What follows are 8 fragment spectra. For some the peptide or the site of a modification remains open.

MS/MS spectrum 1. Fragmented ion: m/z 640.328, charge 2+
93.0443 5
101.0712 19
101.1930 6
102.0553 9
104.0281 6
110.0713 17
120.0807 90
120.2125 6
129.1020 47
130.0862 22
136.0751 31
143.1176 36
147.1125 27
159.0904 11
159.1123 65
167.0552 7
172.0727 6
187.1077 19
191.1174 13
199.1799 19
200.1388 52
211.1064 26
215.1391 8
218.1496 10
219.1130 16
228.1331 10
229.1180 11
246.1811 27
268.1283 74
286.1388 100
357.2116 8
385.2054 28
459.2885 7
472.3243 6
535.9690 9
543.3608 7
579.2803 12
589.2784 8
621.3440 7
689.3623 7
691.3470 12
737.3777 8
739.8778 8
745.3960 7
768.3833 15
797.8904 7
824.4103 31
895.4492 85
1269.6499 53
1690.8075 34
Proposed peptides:
#1 (+27.99)-VTGVASYDGAIAK (prob. 90%)
Chemical formula: C56H90N14O20; Calculated mass: 1278.6456 Da; Backbone bonds with an ion: 8 of 12
Fragment matches:
| m/z | ion |
|---|---|
| 129.1020 | y(1)-H2O |
| 130.0862 | y(1)-NH3 |
| 136.0751 | imm Y |
| 147.1125 | y(1) |
| 200.1388 | y(2)-H2O |
| 211.1064 | b(2)-H2O |
| 218.1496 | y(2) |
| 228.1331 | internal-GVA |
| 229.1180 | b(2) |
| 268.1283 | b(3)-H2O |
| 286.1388 | b(3) |
| 357.2116 | a(4) |
| 385.2054 | b(4) |
| 459.2885 | y(5) |
| 737.3777 | y(7) |
| 824.4103 | y(8) |
| 895.4492 | y(9) |

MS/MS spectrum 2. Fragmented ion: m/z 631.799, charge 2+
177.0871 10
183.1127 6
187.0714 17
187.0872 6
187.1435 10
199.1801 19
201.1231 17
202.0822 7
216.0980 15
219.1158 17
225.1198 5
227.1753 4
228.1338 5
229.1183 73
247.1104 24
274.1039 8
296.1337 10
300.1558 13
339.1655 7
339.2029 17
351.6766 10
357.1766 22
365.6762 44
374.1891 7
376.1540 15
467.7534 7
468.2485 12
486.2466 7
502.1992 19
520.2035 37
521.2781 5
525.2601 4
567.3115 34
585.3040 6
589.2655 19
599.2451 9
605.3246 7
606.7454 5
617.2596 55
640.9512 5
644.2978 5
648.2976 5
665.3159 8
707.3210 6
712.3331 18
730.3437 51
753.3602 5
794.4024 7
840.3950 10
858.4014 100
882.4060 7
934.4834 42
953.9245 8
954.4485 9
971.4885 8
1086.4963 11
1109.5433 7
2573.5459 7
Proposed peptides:
#1 M(+15.99)VEGSPLQLDAS (prob. 99%)
Chemical formula: C52H87N13O21S; Calculated mass: 1261.5860 Da; Backbone bonds with an ion: 8 of 11
Fragment matches:
| m/z | ion |
|---|---|
| 177.0871 | y(2) |
| 183.1127 | b(2)-CH4SO |
| 187.0714 | internal-EG |
| 201.1231 | internal-VE-CO |
| 219.1158 | a(2) |
| 229.1183 | internal-VE |
| 247.1104 | b(2) |
| 274.1039 | y(3)-H2O |
| 300.1558 | internal-LDA |
| 339.2029 | internal-PLQ |
| 357.1766 | internal-QLD |
| 376.1540 | b(3) |
| 502.1992 | b(5)-H2O |
| 520.2035 | b(5) |
| 567.3115 | internal-PLQLD |
| 589.2655 | a(6) |
| 599.2451 | b(6)-H2O |
| 617.2596 | b(6) |
| 712.3331 | b(7)-H2O |
| 730.3437 | b(7) |
| 794.4024 | b(8)-CH4SO |
| 840.3950 | b(8)-H2O |
| 858.4014 | b(8) |
| 971.4885 | b(9) |

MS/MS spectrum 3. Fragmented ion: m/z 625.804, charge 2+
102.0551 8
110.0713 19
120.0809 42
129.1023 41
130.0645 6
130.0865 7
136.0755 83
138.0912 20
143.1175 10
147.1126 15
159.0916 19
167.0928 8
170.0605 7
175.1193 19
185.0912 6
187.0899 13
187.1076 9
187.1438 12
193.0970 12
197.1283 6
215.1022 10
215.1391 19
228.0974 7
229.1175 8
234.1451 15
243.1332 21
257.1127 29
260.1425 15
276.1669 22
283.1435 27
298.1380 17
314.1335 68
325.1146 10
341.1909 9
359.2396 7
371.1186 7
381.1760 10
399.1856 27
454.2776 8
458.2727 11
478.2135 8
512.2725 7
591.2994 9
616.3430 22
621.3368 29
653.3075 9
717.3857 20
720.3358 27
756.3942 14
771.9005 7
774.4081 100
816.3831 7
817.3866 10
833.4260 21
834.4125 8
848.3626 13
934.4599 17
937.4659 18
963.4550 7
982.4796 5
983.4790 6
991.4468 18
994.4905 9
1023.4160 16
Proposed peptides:
#1 (+27.99)-DIGYGTGAEAIR (prob. 85%)
#2 another sequence or form (prob. 15%)
Chemical formula: C53H83N15O20; Calculated mass: 1249.5939 Da; Backbone bonds with an ion: 7 of 11
Fragment matches:
| m/z | ion |
|---|---|
| 102.0551 | imm E |
| 136.0755 | imm Y |
| 175.1193 | y(1) |
| 229.1175 | a(2) |
| 257.1127 | b(2) |
| 314.1335 | b(3) |
| 359.2396 | y(3) |
| 616.3430 | y(6) |
| 717.3857 | y(7) |
| 756.3942 | y(8)-H2O |
| 774.4081 | y(8) |
| 937.4659 | y(9) |
| 994.4905 | y(10) |

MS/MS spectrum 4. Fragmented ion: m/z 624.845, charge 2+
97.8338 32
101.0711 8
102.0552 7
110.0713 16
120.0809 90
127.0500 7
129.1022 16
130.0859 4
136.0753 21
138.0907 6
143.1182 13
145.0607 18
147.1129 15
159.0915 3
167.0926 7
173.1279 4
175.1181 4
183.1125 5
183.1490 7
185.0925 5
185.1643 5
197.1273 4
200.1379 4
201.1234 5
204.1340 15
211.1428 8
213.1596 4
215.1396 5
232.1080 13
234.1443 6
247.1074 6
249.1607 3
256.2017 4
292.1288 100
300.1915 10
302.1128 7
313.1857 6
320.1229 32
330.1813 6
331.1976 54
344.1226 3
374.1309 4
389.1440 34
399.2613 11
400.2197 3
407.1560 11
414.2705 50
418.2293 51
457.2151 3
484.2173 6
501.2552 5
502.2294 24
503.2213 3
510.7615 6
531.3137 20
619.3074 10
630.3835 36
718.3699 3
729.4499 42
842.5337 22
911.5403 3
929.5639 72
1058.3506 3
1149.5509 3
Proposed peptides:
#1 D(+57.02)FSLVVISPSK (prob. 60%)
#2 (+57.02)-DFSLVVISPSK (prob. 10%)
#3 another sequence or form (prob. 30%)
Fragment matches (best match):
| m/z | ion |
|---|---|
| 120.0809 | imm F |
| 129.1022 | y(1)-H2O |
| 130.0859 | y(1)-NH3 |
| 145.0607 | a(1) |
| 147.1129 | y(1) |
| 173.1279 | internal-SL-CO |
| 183.1125 | internal-SL-H2O |
| 185.0925 | internal-SP |
| 185.1643 | internal-LV-CO |
| 201.1234 | internal-SL |
| 213.1596 | internal-LV |
| 234.1443 | y(2) |
| 292.1288 | a(2) |
| 300.1915 | internal-SLV |
| 302.1128 | b(2)-H2O |
| 313.1857 | y(3)-H2O |
| 320.1229 | b(2) |
| 331.1976 | y(3) |
| 389.1440 | b(3)-H2O |
| 399.2613 | internal-SLVV |
| 400.2197 | y(4)-H2O |
| 407.1560 | b(3) |
| 418.2293 | y(4) |
| 502.2294 | b(4)-H2O |
| 531.3137 | y(5) |
| 619.3074 | b(5) |
| 630.3835 | y(6) |
| 718.3699 | b(6) |
| 729.4499 | y(7) |
| 842.5337 | y(8) |
| 929.5639 | y(9) |

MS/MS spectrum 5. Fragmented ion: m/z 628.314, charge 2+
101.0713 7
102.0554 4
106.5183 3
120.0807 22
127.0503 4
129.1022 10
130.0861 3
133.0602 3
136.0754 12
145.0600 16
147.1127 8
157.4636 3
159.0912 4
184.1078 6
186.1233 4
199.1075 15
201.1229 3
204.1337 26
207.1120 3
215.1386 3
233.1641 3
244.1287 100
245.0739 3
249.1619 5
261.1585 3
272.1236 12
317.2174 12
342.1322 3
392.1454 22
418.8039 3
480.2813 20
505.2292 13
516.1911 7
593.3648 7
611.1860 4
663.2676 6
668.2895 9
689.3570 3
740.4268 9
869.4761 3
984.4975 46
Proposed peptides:
#1 (+57.02)-DVDEFIYIGK (prob. 40%)
#2 D(+57.02)VDEFIYIGK (prob. 35%)
#3 another sequence or form (prob. 25%)
Fragment matches (best match):
| m/z | ion |
|---|---|
| 102.0554 | imm E |
| 120.0807 | imm F |
| 129.1022 | y(1)-H2O |
| 130.0861 | y(1)-NH3 |
| 136.0754 | imm Y |
| 145.0600 | a(1) |
| 147.1127 | y(1) |
| 186.1233 | y(2)-H2O |
| 204.1337 | y(2) |
| 233.1641 | internal-FI-CO |
| 244.1287 | a(2) |
| 261.1585 | internal-FI |
| 272.1236 | b(2) |
| 317.2174 | y(3) |
| 392.1454 | internal-DEF |
| 480.2813 | y(4) |
| 505.2292 | internal-DEFI |
| 516.1911 | b(4) |
| 593.3648 | y(5) |
| 663.2676 | b(5) |
| 740.4268 | y(6) |
| 869.4761 | y(7) |
| 984.4975 | y(8) |

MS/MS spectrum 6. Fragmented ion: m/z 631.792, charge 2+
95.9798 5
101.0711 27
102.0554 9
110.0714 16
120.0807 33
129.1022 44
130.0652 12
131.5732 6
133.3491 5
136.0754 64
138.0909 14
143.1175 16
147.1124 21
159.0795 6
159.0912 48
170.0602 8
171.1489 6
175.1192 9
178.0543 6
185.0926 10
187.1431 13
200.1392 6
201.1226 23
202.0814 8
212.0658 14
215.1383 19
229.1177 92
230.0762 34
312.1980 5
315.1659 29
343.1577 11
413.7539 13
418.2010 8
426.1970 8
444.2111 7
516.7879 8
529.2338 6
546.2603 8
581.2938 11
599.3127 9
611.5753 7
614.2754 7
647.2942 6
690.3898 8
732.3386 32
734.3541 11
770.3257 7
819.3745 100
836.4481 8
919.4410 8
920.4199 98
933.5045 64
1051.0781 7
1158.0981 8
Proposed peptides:
#1 (+27.99)-SNLTSWQNER (prob. 80%)
#2 S(+27.99)NLTSWQNER (prob. 5%)
Fragment matches (best match):
| m/z | ion |
|---|---|
| 101.0711 | imm Q |
| 102.0554 | imm E |
| 159.0912 | imm W |
| 175.1192 | y(1) |
| 202.0814 | a(2) |
| 212.0658 | b(2)-H2O |
| 230.0762 | b(2) |
| 315.1659 | a(3) |
| 343.1577 | b(3) |
| 418.2010 | y(3) |
| 426.1970 | b(4)-H2O |
| 444.2111 | b(4) |
| 529.2338 | y(4)-NH3 |
| 546.2603 | y(4) |
| 732.3386 | y(5) |
| 819.3745 | y(6) |
| 920.4199 | y(7) |

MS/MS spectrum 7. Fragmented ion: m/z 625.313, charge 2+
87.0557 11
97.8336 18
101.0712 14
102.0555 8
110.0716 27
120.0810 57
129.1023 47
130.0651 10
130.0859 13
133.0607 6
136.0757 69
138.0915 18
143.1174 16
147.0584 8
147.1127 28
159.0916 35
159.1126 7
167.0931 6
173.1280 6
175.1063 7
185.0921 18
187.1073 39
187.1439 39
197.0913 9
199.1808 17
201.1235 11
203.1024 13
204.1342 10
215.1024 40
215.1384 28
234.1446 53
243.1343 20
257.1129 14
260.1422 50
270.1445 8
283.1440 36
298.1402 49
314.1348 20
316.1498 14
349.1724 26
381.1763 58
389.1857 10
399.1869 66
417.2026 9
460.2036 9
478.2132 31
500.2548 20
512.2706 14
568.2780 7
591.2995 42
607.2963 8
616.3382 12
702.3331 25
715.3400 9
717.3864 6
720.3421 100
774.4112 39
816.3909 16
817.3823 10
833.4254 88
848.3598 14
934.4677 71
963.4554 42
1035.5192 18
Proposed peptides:
#1 (+27.99)-SVTTIEIEDSK (prob. 85%)
#2 another sequence or form (prob. 15%)
Chemical formula: C52H88N12O23; Calculated mass: 1248.6085 Da; Backbone bonds with an ion: 9 of 10
Fragment matches:
| m/z | ion |
|---|---|
| 102.0555 | imm E |
| 129.1023 | y(1)-H2O |
| 130.0859 | y(1)-NH3 |
| 147.1127 | y(1) |
| 173.1280 | internal-VT-CO |
| 175.1063 | internal-TT-CO |
| 185.0921 | internal-TT-H2O |
| 187.1073 | a(2) |
| 187.1439 | internal-TI-CO |
| 197.0913 | b(2)-H2O |
| 201.1235 | internal-VT |
| 203.1024 | internal-TT |
| 215.1024 | b(2) |
| 215.1384 | internal-TI |
| 234.1446 | y(2) |
| 243.1343 | internal-IE |
| 298.1402 | b(3)-H2O |
| 316.1498 | b(3) |
| 349.1724 | y(3) |
| 399.1869 | b(4)-H2O |
| 417.2026 | b(4) |
| 460.2036 | y(4)-H2O |
| 478.2132 | y(4) |
| 512.2706 | b(5)-H2O |
| 591.2995 | y(5) |
| 702.3331 | y(6)-H2O |
| 720.3421 | y(6) |
| 816.3909 | y(7)-NH3 |
| 833.4254 | y(7) |
| 934.4677 | y(8) |
| 1035.5192 | y(9) |

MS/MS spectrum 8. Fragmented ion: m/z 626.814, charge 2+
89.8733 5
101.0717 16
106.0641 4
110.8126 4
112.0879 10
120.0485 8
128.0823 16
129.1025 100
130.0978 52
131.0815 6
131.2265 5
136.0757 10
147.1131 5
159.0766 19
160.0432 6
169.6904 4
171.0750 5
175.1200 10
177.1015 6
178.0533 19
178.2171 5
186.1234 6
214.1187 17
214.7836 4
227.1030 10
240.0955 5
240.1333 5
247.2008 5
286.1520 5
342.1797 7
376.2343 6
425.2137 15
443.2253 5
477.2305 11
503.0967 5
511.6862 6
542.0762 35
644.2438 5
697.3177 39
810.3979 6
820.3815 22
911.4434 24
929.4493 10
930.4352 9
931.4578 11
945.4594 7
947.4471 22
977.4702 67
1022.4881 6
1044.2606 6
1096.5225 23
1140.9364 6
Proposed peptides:
#1 (+57.02)-VGQTLGYSNEK (prob. 85%)
#2 another sequence or form (prob. 15%)
Chemical formula: C53H85N15O20; Calculated mass: 1251.6095 Da; Backbone bonds with an ion: 8 of 10
Fragment matches:
| m/z | ion |
|---|---|
| 101.0717 | imm Q |
| 129.1025 | a(1) |
| 136.0757 | imm Y |
| 147.1131 | y(1) |
| 186.1234 | a(2) |
| 214.1187 | b(2) |
| 342.1797 | b(3) |
| 425.2137 | b(4)-H2O |
| 443.2253 | b(4) |
| 477.2305 | y(4) |
| 697.3177 | y(6) |
| 810.3979 | y(7) |
| 911.4434 | y(8) |
| 977.4702 | b(9) |
| 1022.4881 | y(9)-NH3 |
| 1096.5225 | y(10) |

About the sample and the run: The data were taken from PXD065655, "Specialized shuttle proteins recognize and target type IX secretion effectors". The sample analysed here came from Flavobacterium johnsoniae. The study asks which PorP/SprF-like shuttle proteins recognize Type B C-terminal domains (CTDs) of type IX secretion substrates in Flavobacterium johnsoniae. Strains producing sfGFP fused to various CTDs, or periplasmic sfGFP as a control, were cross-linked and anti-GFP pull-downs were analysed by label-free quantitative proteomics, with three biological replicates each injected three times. Digestion: trypsin. The instrument in this experiment was Q Exactive Plus. Note that fragments of known charge are reported as if singly charged.